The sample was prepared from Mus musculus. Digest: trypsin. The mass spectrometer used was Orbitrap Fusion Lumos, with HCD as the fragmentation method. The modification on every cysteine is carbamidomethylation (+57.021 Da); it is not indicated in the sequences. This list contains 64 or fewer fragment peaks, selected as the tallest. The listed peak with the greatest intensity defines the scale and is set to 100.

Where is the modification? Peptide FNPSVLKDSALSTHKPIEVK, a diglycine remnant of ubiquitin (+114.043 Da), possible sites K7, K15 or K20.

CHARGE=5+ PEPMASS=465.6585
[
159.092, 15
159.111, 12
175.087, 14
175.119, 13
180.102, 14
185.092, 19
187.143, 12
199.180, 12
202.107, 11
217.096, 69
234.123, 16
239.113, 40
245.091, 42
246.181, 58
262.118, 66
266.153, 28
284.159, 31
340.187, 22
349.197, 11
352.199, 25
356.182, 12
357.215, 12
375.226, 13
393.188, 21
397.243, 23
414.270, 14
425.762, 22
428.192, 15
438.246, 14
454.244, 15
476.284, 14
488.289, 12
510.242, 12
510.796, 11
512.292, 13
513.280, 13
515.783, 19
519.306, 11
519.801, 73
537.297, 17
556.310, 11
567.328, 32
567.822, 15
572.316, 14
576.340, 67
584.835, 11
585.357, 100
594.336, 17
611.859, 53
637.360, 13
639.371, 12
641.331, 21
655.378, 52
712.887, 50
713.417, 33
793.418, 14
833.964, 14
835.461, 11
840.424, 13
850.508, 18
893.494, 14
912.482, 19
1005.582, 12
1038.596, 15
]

The fragment evidence, y9++ at 519.801, y10++ at 576.340 and y11++ at 611.859, agrees with K7 but not with K15. It is K7, and not K20, that fits y9++ at 519.801, y10++ at 576.340 and y5 at 585.357. The site of modification is K7; the peptide is FNPSVLK(gg)DSALSTHKPIEVK.

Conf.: 99%
Fragment ions: internal-PS at 185.092, a2 at 234.123, internal-TH at 239.113, b2-NH3 at 245.091, y2 at 246.181, b2 at 262.118, internal-PSV at 284.159, internal-PIE at 340.187, y3-H2O at 357.215, y3 at 375.226, internal-PSVL at 397.243, y7++ at 425.762, b4-H2O at 428.192, y8++ at 476.284, y9-H2O++ at 510.796, y9++ at 519.801, y14+++ at 556.310, y10-H2O++ at 567.328, y10-NH3++ at 567.822, y10++ at 576.340, y5 at 585.357, y11++ at 611.859, b6-NH3 at 641.331, y12++ at 655.378, y13++ at 712.887, y14++ at 833.964, y7 at 850.508, y9 at 1038.596